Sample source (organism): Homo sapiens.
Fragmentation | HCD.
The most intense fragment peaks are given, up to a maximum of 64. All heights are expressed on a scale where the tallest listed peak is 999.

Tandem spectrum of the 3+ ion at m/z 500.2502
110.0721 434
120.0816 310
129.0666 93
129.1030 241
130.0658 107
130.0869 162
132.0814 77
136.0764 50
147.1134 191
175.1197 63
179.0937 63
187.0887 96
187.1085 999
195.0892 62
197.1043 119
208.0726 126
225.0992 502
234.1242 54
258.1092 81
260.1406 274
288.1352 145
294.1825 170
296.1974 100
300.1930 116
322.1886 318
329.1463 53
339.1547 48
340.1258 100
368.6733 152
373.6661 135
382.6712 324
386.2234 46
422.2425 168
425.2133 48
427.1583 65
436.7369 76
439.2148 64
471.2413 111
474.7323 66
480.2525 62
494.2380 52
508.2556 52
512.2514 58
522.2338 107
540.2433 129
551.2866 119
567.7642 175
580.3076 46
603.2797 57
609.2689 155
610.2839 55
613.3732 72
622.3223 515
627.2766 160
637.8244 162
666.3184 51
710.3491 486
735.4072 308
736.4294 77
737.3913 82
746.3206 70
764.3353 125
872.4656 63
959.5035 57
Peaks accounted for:
* 147.1134 = y1
* 294.1825 = y2
* 422.2425 = y4
* 551.2866 = y5
* 622.3223 = y6
* 735.4072 = y7
* 872.4656 = y8
* 436.7369 = y8^2
* 959.5035 = y9
* 480.2525 = y9^2
* 580.3076 = y11^2
* 637.8244 = y12^2
* 471.2413 = y13^3
* 225.0992 = b2
* 340.1258 = b3
* 427.1583 = b4
* 540.2433 = b5
* 627.2766 = b6
* 764.3353 = b7
* 382.6712 = b7^2
* 439.2148 = b8^2
* 474.7323 = b9^2
* 567.7642 = b11^2
* 603.2797 = b12^2
* 129.1030 = y1-18
* 130.0869 = y1-17
* 522.2338 = b5-18
* 609.2689 = b6-18
* 746.3206 = b7-18
* 373.6661 = b7-18^2
* 197.1043 = a2
* 512.2514 = a5
* 129.0666 = int. GA
* 258.1092 = int. AEG
* 322.1886 = int. HIA
* 329.1463 = int. AEGA
* 425.2133 = int. SISH
* 110.0721 = imm(H)
* 120.0816 = imm(F)
Candidate: SHN[+0.9840]SISHIAEGAFK - 0.99
Mods: deamidation on N3 | Molecular formula: C65H99N19O22 | Precursor error: +5.0 ppm | Bonds covered: 13 of 13 | Protein: Leucine-rich repeats and immunoglobulin-like domains protein 1 (LRIG1, Q96JA1) | Residues: 339-352 | Taxon: Homo sapiens | Neutral mass: 1497.729 Da